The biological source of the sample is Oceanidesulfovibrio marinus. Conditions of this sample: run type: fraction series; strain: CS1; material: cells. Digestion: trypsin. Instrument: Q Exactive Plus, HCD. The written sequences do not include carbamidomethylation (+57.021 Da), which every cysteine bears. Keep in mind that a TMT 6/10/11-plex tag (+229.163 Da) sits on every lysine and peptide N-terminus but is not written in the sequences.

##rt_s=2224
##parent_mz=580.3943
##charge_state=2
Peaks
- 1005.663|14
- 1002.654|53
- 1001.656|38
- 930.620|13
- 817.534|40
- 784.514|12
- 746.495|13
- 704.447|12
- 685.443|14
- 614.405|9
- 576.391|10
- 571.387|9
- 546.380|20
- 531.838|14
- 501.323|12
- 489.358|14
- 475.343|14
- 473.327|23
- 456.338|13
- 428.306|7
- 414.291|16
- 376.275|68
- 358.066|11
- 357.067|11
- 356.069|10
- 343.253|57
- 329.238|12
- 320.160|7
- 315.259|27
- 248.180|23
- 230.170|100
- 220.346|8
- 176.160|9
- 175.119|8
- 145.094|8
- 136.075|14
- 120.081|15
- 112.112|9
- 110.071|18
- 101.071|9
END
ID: LASIAVK - moderate, 65%; alternatively LASLAVK - very low, 30%
These differ only by I and L, which have the same mass.
Neutral mass: 1158.774 Da
Matched peaks (first sequence):
230.17: intact tag
315.26: a1
343.25: b1
376.28: y1
414.29: b2
473.33: a3
475.34: y2
501.32: b3
546.38: y3
571.39: precursor-H2O++
614.41: b4
685.44: b5
746.50: y5
784.51: b6
817.53: y6